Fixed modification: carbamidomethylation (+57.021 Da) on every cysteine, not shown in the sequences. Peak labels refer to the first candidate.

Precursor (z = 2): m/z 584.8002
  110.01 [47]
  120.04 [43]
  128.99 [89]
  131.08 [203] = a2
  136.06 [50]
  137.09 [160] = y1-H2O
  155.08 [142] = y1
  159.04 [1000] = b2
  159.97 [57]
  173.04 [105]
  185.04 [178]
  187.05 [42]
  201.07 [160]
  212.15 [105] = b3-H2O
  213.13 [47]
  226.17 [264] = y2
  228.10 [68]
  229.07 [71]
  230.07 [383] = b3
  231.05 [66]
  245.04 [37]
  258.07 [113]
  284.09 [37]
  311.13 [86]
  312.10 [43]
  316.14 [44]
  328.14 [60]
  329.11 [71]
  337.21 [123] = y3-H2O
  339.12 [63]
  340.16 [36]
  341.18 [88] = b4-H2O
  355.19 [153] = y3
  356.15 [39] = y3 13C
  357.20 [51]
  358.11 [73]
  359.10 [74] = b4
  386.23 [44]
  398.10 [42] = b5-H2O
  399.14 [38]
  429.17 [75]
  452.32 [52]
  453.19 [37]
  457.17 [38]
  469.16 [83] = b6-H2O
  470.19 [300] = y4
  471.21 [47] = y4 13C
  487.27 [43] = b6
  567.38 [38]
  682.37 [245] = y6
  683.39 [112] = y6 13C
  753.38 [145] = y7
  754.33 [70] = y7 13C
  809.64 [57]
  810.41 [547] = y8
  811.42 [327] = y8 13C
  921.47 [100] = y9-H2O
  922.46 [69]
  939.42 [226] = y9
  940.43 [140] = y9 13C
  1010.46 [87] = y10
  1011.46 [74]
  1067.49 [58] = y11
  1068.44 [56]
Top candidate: TGAEGAVLDEAK(+8.01) - 99%
Mods: a heavy SILAC label on K12
Calculated mass: 1167.5863 Da
Mass error: -0.4 ppm
Matched intensity: 70%
Backbone bonds with an ion: 10 of 11

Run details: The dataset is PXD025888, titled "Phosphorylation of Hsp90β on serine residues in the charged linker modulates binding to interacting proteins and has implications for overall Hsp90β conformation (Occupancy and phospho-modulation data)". The biological source of the sample is Homo sapiens. Instrument = Orbitrap Fusion. The fragment scans are low resolution (about ±0.5 m/z).